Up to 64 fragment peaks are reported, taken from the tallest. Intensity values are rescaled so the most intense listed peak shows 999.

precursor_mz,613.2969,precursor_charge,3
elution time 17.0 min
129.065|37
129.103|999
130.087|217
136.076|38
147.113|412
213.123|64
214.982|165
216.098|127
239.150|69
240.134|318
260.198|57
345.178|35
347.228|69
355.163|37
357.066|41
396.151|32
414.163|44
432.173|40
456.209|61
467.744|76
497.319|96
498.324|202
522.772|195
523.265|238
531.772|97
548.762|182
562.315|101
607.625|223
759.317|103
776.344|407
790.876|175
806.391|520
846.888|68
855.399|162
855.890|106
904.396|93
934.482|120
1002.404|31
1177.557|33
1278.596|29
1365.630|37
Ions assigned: 147.11 is y1 +K; 260.20 is y2 +I; 347.23 is y3 +S; 562.32 is y5 +TN; 806.39 is y7 +DE; 934.48 is y8 +K; 467.74 is y8++; 531.77 is y9++ +Q; 1177.56 is y10 +D; 1278.60 is y11 +T; 1365.63 is y12 +S; 790.88 is y14++ +SQ; 855.40 is y15++ +E; 345.18 is b3 +KES; 776.34 is b7; 904.40 is b8 +Q; 129.10 is y1-H2O; 130.09 is y1-NH3; 522.77 is y9-H2O++; 523.27 is y9-NH3++; 846.89 is y15-NH3++; 240.13 is b2-H2O; 456.21 is b4-NH3; 759.32 is b7-NH3; 607.63 is prec-NH3+++; 216.10 is internal SQ; 432.17 is internal ESQS
Assignment: KESQSTDQKDETNSIK (confidence 0.99)
PTMs: none; Precursor error: -0.7 ppm; Backbone bonds with an ion: 13 of 15; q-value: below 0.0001; Protein's organism: Mus musculus; Neutral mass: 1836.869 Da

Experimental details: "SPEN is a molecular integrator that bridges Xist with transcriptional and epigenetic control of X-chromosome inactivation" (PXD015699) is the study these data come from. The specimen is from Mus musculus. Sample conditions: material: nuclear extract; extract: GFP-trap immunoprecipitate. The proteins had been digested by trypsin. Run on Q Exactive HF-X, fragmented with HCD.